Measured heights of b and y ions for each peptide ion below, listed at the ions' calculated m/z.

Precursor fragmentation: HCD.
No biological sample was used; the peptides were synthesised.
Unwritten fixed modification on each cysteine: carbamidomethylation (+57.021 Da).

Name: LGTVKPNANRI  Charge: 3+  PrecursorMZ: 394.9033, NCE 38
132.1019	2	y1
288.2030	2	y2
342.6930	3	y6(2+)
402.2459	2	y3
406.7405	4	y7(2+)
473.2831	4	y4
587.3260	10	y5
684.3787	100	y6
812.4737	12	y7
911.5421	2	y8

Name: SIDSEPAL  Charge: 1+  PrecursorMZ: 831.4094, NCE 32
201.1234	20	b2
203.1390	11	y2
300.1918	100	y3
316.1503	19	b3
403.1823	7	b4
532.2249	2	b5